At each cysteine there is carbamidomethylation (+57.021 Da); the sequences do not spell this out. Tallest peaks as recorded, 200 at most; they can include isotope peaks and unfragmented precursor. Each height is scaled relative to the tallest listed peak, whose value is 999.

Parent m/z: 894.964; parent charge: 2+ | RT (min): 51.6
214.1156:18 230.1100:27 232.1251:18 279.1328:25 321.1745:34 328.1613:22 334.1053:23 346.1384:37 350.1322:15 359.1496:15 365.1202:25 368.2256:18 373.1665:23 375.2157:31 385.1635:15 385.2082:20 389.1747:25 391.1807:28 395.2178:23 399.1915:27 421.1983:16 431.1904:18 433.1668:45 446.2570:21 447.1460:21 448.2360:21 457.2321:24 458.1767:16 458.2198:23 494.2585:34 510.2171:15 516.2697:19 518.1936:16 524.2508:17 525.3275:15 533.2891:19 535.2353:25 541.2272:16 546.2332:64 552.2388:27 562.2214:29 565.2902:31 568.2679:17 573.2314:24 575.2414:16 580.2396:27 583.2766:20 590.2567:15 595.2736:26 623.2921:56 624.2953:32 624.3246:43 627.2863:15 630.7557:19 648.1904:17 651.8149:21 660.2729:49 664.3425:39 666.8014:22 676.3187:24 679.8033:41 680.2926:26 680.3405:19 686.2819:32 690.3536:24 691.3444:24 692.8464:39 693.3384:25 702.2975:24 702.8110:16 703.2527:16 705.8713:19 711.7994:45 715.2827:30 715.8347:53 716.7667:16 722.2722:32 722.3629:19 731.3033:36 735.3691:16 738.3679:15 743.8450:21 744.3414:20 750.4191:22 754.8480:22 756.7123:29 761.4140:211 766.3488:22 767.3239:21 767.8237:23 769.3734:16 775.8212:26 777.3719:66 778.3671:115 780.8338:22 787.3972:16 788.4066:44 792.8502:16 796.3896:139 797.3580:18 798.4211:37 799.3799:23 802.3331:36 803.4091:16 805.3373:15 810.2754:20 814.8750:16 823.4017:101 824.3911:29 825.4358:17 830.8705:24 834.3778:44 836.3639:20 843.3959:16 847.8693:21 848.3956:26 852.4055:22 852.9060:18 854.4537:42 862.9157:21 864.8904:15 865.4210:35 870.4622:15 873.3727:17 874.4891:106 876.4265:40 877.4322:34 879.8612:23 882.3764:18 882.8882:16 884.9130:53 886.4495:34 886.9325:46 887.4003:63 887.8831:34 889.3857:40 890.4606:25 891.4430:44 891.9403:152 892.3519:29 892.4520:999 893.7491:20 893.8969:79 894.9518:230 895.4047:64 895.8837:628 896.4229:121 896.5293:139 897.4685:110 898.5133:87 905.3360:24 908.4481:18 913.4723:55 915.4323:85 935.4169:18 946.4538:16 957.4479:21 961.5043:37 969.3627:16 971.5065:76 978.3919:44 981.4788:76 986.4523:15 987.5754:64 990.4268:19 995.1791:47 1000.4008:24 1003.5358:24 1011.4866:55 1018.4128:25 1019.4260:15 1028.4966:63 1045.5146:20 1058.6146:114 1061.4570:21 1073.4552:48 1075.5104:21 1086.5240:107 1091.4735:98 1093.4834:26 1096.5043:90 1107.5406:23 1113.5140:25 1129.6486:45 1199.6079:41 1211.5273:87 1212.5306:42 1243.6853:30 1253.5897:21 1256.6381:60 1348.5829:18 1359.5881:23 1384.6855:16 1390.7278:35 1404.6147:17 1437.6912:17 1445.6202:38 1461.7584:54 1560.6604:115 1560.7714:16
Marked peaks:
m/z 214.12: b2
m/z 321.17: y3
m/z 328.16: b3
m/z 399.19: b4
m/z 546.23: b5
m/z 565.29: y5
m/z 660.27: b6
m/z 731.30: b7
m/z 761.41: y7
m/z 788.41: y15^2
m/z 802.33: b8
m/z 874.49: y8
m/z 886.45: p-NH3^2
m/z 915.43: b9
m/z 987.58: y9
m/z 1011.49: b10-NH3
m/z 1028.50: b10
m/z 1058.61: y10
m/z 1107.54: b11-H2O
m/z 1129.65: y11
m/z 1243.69: y12
m/z 1390.73: y13
m/z 1461.76: y14
Sequence: NVNAM[Oxidation]NAAILPVMLSSK, highly likely, 90%
Modified residues: oxidation on M5
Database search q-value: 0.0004

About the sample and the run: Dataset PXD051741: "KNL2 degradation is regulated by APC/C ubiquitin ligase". Sampled organism(s): Arabidopsis thaliana. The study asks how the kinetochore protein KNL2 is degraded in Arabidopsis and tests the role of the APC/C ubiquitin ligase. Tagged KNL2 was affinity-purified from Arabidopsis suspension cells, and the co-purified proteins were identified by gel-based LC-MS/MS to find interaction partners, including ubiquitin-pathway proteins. Sample conditions: extract: IgG bead affinity purification, in-gel tryptic digest. The peptides result from digestion with trypsin. Instrument for these spectra: maXis.